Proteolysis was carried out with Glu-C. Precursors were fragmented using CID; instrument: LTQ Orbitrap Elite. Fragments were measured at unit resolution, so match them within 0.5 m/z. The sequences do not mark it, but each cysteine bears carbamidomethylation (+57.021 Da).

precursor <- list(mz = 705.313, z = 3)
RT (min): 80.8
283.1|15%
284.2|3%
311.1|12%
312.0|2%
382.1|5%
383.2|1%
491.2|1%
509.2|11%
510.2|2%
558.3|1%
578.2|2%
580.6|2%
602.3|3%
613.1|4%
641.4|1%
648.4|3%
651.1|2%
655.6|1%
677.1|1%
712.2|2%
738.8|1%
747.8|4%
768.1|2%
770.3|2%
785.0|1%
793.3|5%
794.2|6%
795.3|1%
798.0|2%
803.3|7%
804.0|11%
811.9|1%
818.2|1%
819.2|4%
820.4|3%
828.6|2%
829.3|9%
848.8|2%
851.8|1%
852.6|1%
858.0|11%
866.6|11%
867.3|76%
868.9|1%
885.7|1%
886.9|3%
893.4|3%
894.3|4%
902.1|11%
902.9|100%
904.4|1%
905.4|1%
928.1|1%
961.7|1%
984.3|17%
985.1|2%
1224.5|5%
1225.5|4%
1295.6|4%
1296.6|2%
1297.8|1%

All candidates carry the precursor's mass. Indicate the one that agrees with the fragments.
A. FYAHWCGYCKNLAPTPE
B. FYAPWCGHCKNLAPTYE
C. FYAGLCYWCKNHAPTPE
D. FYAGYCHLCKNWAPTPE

Selected: B, FYAPWCGHCKNLAPTYE.

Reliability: 99%
Annotation:
| m/z | ion |
|---|---|
| 867.3 | y14++ |
| 984.3 | y16++ or b16++ |
| 283.1 | a2+ |
| 311.1 | y2+ or b2+ |
| 902.1 | y15++ or b15++ |
| 509.2 | y4+ |
| 858.0 | y14-H2O++ |
| 803.3 | b13++ |
| 382.1 | b3+ |
| 383.2 | b3+ M+1 |